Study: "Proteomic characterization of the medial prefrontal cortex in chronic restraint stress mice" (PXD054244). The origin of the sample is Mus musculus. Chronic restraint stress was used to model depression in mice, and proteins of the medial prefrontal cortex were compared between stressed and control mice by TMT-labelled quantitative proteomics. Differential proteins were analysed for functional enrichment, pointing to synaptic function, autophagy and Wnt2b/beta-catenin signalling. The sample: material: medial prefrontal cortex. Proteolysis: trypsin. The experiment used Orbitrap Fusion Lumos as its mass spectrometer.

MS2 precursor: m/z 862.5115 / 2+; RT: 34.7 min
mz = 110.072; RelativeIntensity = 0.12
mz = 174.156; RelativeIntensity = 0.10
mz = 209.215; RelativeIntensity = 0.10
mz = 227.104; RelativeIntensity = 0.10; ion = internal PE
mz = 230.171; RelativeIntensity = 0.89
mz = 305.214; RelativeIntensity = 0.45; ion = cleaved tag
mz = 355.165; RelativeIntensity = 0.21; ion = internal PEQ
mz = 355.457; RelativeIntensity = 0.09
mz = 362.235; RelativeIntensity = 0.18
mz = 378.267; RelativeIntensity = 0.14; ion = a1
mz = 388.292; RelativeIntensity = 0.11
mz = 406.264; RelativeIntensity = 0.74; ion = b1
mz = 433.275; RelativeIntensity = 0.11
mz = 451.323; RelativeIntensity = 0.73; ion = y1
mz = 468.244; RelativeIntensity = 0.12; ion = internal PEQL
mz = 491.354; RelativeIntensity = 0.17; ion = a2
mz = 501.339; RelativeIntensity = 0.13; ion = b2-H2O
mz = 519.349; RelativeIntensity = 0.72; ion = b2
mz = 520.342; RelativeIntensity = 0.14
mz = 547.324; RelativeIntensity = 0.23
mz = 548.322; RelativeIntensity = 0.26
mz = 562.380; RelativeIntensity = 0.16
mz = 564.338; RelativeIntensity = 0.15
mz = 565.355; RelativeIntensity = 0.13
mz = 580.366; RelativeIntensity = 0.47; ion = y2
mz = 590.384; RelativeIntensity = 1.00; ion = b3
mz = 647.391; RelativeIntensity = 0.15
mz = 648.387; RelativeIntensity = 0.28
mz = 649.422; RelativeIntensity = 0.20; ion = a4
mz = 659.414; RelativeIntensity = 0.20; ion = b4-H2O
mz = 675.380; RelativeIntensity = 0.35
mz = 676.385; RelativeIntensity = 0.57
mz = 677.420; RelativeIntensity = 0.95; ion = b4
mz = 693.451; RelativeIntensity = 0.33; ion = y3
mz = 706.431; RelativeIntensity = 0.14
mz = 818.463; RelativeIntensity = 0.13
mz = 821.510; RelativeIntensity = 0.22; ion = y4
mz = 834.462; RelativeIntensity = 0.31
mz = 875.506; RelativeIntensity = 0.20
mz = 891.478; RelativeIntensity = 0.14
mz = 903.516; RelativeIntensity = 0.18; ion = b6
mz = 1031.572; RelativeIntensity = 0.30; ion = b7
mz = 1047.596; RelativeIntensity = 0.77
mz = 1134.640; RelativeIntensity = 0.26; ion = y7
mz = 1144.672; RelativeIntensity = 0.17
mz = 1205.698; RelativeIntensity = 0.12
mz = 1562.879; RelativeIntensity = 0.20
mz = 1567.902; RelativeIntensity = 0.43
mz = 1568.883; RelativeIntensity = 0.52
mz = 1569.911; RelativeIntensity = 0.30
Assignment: [+304.2071]-TLASPEQLEK[+304.2071]
ID confidence: high
Mods: a TMTpro tag on the N-terminus and a TMTpro tag on K10; Chemical formula: C64[13C]14H132N14[15N]4O24; Intensity explained: 50%; Measured neutral mass: 1723.008 Da; Order taken from the database: P5-E6